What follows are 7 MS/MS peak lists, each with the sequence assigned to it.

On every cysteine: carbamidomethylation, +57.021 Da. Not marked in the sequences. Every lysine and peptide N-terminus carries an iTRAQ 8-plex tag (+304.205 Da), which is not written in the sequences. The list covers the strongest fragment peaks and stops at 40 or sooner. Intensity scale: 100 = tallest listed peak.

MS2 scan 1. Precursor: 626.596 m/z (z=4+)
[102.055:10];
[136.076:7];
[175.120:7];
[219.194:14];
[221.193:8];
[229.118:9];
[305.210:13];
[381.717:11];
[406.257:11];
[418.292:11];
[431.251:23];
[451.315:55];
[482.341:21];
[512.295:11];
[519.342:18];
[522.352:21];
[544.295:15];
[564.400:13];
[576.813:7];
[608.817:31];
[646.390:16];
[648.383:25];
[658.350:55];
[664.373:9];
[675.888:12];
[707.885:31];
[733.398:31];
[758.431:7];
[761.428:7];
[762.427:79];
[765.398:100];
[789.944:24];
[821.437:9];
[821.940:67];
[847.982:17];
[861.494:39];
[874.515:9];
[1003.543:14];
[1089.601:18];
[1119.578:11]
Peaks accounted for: 175.120 y1, 544.295 y6 2+, 608.817 y7 2+, 658.350 y8 2+, 707.885 y9 2+, 765.398 y10 2+, 821.940 y11 2+, 406.257 b1, 519.342 b2, 648.383 b3, 762.427 b4, 861.494 b5, 1089.601 b7, 512.295 y6-CH4SO 2+, 576.813 y7-CH4SO 2+, 675.888 y9-CH4SO 2+, 733.398 y10-CH4SO 2+, 789.944 y11-CH4SO 2+, 229.118 LD internal, 102.055 imm E, 305.210 whole tag
Shortlist:
- TLENVLDVVEGM[Oxidation]KFER (prob. 99%)
Calculated mass: 2502.3613 Da
Backbone bonds with an ion: 11 of 15
Order not shown by the fragments: G11-E15

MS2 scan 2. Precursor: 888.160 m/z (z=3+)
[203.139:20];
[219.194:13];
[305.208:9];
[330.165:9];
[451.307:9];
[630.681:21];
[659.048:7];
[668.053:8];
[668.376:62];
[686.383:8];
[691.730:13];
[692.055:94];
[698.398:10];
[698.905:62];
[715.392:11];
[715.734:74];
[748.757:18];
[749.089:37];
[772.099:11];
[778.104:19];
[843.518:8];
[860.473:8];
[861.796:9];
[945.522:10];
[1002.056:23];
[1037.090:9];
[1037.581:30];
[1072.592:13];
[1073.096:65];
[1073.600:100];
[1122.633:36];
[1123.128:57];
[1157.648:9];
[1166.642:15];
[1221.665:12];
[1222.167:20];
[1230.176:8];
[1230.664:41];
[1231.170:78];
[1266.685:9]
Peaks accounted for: 203.139 y2, 698.905 b7 2+, 945.522 b12 2+, 1002.056 b13 2+, 1037.581 b14 2+, 1073.096 b15 2+, 1122.633 b16 2+, 1230.664 b18 2+, 1157.648 b17-NH3 2+, 1221.665 b18-H2O 2+, 1222.167 b18-NH3 2+, 330.165 SEI internal, 1073.600 b15 2+ 13C, 1123.128 b16 2+ 13C, 1231.170 b18 2+ 13C
Shortlist:
- NIADVM[Oxidation]KPPANNLAAVSEIA (prob. 90%)
Calculated mass: 2661.4621 Da
Backbone bonds with an ion: 7 of 19
Order not shown by the fragments: N1-K7, P8-N12, S17-E18, I19-A20

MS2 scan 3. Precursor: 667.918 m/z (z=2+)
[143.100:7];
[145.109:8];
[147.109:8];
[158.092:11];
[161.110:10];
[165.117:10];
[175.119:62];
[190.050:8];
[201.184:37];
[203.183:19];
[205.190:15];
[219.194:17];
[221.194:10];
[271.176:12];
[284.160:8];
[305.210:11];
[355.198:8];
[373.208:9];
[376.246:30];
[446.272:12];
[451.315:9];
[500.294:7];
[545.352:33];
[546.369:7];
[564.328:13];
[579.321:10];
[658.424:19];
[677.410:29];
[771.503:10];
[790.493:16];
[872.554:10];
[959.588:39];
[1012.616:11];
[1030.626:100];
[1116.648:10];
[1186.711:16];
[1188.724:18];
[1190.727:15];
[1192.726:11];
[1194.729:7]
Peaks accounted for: 175.119 y1, 446.272 y4, 658.424 y6, 771.503 y7, 872.554 y8, 959.588 y9, 376.246 b1, 564.328 b3, 677.410 b4, 790.493 b5, 158.092 y1-NH3, 271.176 y2-NH3, 305.210 whole tag
Shortlist:
- ASTLLVSALR (prob. 99%)
Calculated mass: 1333.8236 Da
Backbone bonds with an ion: 7 of 9
Order not shown by the fragments: S7-L9

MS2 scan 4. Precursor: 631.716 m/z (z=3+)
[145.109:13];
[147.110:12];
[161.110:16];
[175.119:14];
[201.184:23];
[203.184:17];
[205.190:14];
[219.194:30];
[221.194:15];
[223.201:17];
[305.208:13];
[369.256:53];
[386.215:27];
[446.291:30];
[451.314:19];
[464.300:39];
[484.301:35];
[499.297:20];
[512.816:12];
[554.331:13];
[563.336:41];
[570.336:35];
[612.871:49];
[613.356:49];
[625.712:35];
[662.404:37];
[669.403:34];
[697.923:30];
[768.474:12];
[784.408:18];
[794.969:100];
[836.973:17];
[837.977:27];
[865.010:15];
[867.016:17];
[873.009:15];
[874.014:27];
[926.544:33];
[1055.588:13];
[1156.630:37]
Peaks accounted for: 175.119 y1, 386.215 y4, 499.297 y5, 570.336 y6, 669.403 y7, 768.474 y8, 926.544 y10, 1055.588 y11, 1156.630 y12, 369.256 b1 2+, 484.301 b3 2+, 512.816 b4 2+, 563.336 b5 2+, 612.871 b6 2+, 662.404 b7 2+, 697.923 b8 2+, 554.331 b5-H2O 2+, 625.712 parent-H2O 3+
Shortlist:
- KTEGTVVAIGPGR (prob. 99%)
Calculated mass: 1892.1305 Da
Backbone bonds with an ion: 10 of 12
Order not shown by the fragments: G10-G12

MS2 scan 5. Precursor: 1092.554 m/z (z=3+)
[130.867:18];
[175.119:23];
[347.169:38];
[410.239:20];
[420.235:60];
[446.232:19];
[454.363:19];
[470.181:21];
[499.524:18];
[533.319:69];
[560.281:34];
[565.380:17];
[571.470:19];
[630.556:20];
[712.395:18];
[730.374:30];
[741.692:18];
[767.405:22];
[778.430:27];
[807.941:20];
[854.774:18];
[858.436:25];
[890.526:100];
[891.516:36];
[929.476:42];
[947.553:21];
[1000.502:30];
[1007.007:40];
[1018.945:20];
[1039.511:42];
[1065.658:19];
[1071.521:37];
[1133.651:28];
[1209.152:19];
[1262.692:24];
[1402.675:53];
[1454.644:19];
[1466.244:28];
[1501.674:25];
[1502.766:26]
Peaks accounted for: 175.119 y1, 347.169 y3, 446.232 y4, 560.281 y5, 730.374 y7, 858.436 y8, 929.476 y9, 1000.502 y10, 1402.675 y14, 420.235 b1, 533.319 b2, 890.526 b5, 947.553 b6
Shortlist:
- DLPFIGGQEGGGTVAAVSDEAAAQGINVGDR (prob. 90%)
Calculated mass: 3274.6373 Da
Backbone bonds with an ion: 13 of 30
Order not shown by the fragments: P3-I5, G7-V17, S18-A21, G25-I26, G29-D30

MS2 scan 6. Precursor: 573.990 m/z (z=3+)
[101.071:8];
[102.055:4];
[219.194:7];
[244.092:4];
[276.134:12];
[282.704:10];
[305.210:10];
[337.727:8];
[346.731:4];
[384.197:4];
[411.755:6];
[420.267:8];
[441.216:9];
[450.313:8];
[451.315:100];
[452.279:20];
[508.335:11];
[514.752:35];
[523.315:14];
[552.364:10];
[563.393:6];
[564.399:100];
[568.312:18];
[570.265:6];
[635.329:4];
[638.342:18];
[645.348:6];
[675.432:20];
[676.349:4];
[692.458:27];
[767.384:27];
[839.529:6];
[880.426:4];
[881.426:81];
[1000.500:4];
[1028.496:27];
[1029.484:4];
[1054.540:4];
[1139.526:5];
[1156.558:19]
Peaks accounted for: 451.315 y1, 564.399 y2, 282.704 y2 2+, 692.458 y3, 346.731 y3 2+, 839.529 y4, 420.267 y4 2+, 452.279 b1, 523.315 b2, 638.342 b3, 767.384 b4, 881.426 b5, 1028.496 b6, 1156.558 b7, 675.432 y3-NH3, 411.755 y4-NH3 2+, 1139.526 b7-NH3, 1000.500 a6, 568.312 parent-NH3 3+, 244.092 EN internal, 276.134 FQ internal, 101.071 imm Q, 102.055 imm E, 305.210 whole tag
Shortlist:
- FADENFQLK (prob. 99%)
Calculated mass: 1718.9453 Da
Backbone bonds with an ion: 8 of 8
Order not shown by the fragments: none

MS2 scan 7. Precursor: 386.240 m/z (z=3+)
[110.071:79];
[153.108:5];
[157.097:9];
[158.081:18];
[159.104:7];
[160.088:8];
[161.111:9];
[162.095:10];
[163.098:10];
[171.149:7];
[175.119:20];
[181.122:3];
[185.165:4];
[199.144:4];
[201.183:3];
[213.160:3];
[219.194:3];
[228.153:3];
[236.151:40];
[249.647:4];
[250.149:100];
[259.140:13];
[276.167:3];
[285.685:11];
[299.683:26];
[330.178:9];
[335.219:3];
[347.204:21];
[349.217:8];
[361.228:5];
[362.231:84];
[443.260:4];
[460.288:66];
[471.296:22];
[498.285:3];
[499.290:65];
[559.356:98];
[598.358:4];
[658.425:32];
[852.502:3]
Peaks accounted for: 175.119 y1, 276.167 y2, 347.204 y3, 460.288 y4, 559.356 y5, 658.425 y6, 362.231 b1, 499.290 b2, 250.149 b2 2+, 598.358 b3, 299.683 b3 2+, 349.217 b4 2+, 259.140 y2-NH3, 330.178 y3-NH3, 443.260 y4-NH3, 471.296 a2, 171.149 VV-CO internal, 185.165 VL-CO internal, 199.144 VV internal, 213.160 VL internal, 110.071 imm H
Shortlist:
- GHVVLATR (prob. 99%)
Calculated mass: 1155.7031 Da
Backbone bonds with an ion: 7 of 7
Order not shown by the fragments: none

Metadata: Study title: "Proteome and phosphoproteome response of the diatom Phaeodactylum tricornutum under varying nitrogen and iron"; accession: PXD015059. This sample is of Phaeodactylum tricornutum origin. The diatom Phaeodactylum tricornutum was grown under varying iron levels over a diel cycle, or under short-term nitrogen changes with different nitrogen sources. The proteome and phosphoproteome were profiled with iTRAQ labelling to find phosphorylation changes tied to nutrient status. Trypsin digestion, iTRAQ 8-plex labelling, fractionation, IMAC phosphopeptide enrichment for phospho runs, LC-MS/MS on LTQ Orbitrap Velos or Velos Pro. Proteins were digested with trypsin. The spectra were recorded on LTQ Orbitrap Velos.